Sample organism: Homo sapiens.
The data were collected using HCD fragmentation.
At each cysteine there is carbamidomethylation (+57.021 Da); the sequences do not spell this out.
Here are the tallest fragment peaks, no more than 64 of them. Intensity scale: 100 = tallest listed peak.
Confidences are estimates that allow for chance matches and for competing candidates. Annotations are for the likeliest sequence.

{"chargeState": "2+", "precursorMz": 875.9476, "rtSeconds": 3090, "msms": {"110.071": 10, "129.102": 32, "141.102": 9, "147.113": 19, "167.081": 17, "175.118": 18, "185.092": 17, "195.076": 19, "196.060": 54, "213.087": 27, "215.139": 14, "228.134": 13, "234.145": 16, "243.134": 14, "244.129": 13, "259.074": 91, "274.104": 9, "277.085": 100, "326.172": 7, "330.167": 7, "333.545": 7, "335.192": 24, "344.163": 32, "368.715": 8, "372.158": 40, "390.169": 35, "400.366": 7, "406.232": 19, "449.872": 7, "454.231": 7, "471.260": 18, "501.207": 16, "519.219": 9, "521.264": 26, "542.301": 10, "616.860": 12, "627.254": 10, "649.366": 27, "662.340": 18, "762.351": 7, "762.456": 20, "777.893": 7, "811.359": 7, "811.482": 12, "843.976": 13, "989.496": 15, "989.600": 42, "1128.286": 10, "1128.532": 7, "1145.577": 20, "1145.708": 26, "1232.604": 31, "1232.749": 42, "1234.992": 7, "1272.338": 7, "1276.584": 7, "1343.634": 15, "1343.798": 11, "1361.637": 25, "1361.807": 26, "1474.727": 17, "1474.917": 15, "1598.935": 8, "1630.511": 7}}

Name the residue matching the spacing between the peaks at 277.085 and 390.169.
They sit 113.084 apart, and that matches leucine or isoleucine (L/I) (residue mass 113.084).

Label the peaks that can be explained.
147.11: y_1 +K, 234.15: y_2 +S, 335.19: y_3 +T, 406.23: y_4 +A, 521.26: y_5 +D, 277.09: b_2 +EM(ox), 390.17: b_3 +I, 519.22: b_4 +E, 129.10: y_1-H2O, 213.09: b_2-CH4SO, 259.07: b_2-H2O, 326.17: b_3-CH4SO, 372.16: b_3-H2O, 501.21: b_4-H2O, 244.13: internal SGV, 274.10: internal ESG, 330.17: internal IES, 471.26: internal NLKD

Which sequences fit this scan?
EM(ox)IESGVINLKDATSK
Confidence: 99%

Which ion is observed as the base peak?
That's b_2 at m/z 277.085, in other words the first 2 residues (EM), charge 1+.

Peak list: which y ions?
y1, y2, y3, y4 and y5.